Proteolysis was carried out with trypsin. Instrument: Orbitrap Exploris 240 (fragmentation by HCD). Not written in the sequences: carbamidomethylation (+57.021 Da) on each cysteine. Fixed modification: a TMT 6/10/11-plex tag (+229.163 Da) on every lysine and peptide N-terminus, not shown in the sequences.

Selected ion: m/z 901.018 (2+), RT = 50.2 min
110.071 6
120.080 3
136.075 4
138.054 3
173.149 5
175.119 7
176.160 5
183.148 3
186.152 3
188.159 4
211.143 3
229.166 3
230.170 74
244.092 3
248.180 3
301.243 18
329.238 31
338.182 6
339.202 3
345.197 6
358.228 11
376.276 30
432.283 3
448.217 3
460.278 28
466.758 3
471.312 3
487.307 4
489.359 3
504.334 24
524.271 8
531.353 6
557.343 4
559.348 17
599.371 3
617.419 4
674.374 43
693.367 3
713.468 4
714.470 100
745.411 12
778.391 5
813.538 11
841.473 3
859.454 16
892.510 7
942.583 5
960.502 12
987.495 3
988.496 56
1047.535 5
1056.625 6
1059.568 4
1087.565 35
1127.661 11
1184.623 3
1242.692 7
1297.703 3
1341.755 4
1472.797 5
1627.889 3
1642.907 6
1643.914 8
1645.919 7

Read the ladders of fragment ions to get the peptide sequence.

A neutral mass of 1800.021 Da follows from the precursor at m/z 901.018 with charge 2+.

Start at 19.018 (water plus a proton) and follow the y series from the C-terminus:
y1 376.276: +357.258 = K(+229.16)
y2 504.334: +128.058 = Q
y3 617.419: +113.085 = L/I
y4 714.470: +97.051 = P
y5 813.538: +99.068 = V
y6 942.583: +129.045 = E
y7 1056.625: +114.042 = N
y8 1127.661: +71.036 = A
y9 1242.692: +115.031 = D
y10 1341.755: +99.063 = V
y11 1472.797: +131.042 = M
Intact peptide (MH+) less the final y ion: 328.23 = V with the terminal +229.16

b series, reading in from the N-terminus, initial value a proton (1.007):
b1 329.238: +328.231 = V with the terminal +229.16
b2 460.278: +131.040 = M
b3 559.348: +99.070 = V
b4 674.374: +115.026 = D
b5 745.411: +71.037 = A
b6 859.454: +114.043 = N
b7 988.496: +129.042 = E
b8 1087.565: +99.069 = V
b9 1184.623: +97.058 = P
b10 1297.703: +113.080 = L/I
From the end of the b ladder to the whole peptide (MH+, less water): 485.32 = a gap that fits K(+229.16) + Q (order open)

VMVDANEVPIQK, calculated mass 1800.022 Da, is the peptide that was matched. These steps cannot tell L from I.

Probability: 99%
Ion assignments:
  376.28 y1 +K
  504.33 y2 +Q
  617.42 y3 +I
  714.47 y4 +P
  813.54 y5 +V
  942.58 y6 +E
  1056.63 y7 +N
  1127.66 y8 +A
  1242.69 y9 +D
  1341.76 y10 +V
  1472.80 y11 +M
  329.24 b1 +V
  460.28 b2 +M
  559.35 b3 +V
  674.37 b4 +D
  745.41 b5 +A
  859.45 b6 +N
  988.50 b7 +E
  1087.57 b8 +V
  1184.62 b9 +P
  1297.70 b10 +I
  487.31 y2-NH3
  301.24 a1
  432.28 a2
  531.35 a3
  960.50 a7
  1059.57 a8
  892.51 precursor-NH3++
  183.15 int(PI-CO)
  211.14 int(PI)
  244.09 int(NE)
  339.20 int(PIQ)
  230.17 whole tag